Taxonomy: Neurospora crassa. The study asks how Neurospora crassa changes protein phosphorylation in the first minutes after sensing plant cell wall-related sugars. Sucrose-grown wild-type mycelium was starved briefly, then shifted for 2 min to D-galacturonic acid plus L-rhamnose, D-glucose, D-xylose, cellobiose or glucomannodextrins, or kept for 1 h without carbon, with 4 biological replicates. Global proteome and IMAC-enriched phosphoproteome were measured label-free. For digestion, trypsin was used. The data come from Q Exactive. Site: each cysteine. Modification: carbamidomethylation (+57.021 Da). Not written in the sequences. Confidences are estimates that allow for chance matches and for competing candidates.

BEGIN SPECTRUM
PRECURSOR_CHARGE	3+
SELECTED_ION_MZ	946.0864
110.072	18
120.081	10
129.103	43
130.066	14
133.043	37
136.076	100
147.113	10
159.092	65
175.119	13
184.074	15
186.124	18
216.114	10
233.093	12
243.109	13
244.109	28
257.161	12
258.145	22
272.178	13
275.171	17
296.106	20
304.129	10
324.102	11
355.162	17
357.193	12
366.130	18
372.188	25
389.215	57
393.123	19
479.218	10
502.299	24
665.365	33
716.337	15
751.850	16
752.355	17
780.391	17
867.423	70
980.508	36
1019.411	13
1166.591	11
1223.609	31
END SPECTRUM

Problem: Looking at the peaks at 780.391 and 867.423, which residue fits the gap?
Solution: The spacing comes out at 87.032. That corresponds to serine (S), residue mass 87.032.

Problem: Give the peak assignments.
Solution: y_1 +K 147.113; y_2 +Q 275.171; y_3 +N 389.215; y_4 +L 502.299; y_5 +Y 665.365; y_6 +D 780.391; y_7 +S 867.423; y_8 +I 980.508; y_9 +W 1166.591; y_10 +G 1223.609; b_2 +GK 186.124; b_9 1019.411; y_1-H2O 129.103; y_2-H2O 257.161; y_2-NH3 258.145; y_3-NH3 372.188; internal-GW-CO 216.114; internal-NQ 243.109; internal-GW 244.109; internal-CY-CO 296.106; internal-CY 324.102; internal-LGW 357.193; internal-SDY 366.130; internal-ISDY 479.218; immonium C(cam) 133.043; immonium Y 136.076; immonium W 159.092

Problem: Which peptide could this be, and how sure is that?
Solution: GKCEDDSNLCYSALGWISDYLNQK
Conf.: 99%

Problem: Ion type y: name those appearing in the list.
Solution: y1, y2, y3, y4, y5, y6, y7, y8, y9 and y10.